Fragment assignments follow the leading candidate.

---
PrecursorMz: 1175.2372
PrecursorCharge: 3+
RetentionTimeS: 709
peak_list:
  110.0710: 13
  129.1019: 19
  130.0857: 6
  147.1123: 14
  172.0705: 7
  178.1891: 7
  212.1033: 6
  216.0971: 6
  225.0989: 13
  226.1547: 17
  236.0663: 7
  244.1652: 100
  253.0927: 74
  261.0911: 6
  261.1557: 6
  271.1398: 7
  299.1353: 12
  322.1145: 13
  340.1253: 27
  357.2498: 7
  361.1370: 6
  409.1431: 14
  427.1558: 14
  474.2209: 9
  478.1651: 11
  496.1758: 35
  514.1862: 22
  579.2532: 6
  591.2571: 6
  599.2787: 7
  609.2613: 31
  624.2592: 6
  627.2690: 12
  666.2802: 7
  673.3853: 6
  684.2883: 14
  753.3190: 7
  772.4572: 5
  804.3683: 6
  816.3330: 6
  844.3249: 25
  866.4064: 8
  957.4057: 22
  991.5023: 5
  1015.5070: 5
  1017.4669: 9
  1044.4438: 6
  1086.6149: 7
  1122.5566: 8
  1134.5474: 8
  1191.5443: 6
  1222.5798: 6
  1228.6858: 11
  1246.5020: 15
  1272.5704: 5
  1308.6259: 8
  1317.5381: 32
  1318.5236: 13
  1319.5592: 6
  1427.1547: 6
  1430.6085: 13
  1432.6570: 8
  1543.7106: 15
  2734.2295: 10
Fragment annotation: 147.1123: y1 +K, 244.1652: y2 +P, 357.2498: y3 +I, 673.3853: y6 +SQT, 772.4572: y7 +V, 1086.6149: y10 +NSI, 1228.6858: y12 +AA, 253.0927: b2 +DH, 340.1253: b3 +S, 427.1558: b4 +S, 514.1862: b5 +S, 627.2690: b6 +I, 684.2883: b7 +G, 844.3249: b8 +C[Carbamidomethyl], 957.4057: b9 +L, 1044.4438: b10 +S, 1246.5020: b12 +SD, 1317.5381: b13 +A, 1430.6085: b14 +I, 1543.7106: b15 +I, 129.1019: y1-H2O, 130.0857: y1-NH3, 226.1547: y2-H2O, 322.1145: b3-H2O, 409.1431: b4-H2O, 496.1758: b5-H2O, 609.2613: b6-H2O, 666.2802: b7-H2O, 2734.2295: b27-H2O, 225.0989: a2, 599.2787: a6, 816.3330: a8, 216.0971: internal NT, 361.1370: internal SSDA, 579.2532: internal PENTH, 110.0710: imm(H)
Proposed sequence: DHSSSIGC[Carbamidomethyl]LSSDAIISSPENTHAANSIVSQTIPK
Probability: 0.99
Modifications: carbamidomethylation on C8
Formula: C146H239N43O56S
Monoisotopic mass: 3522.6897 Da
Precursor mass error: +0.0 ppm
Matched intensity: 76%
Cleavages seen: 20 of 33
Measured neutral mass: 3522.690 Da

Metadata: Recorded for this sample: material: cells. Proteins were proteolysed with trypsin. MS used: Orbitrap Fusion Lumos.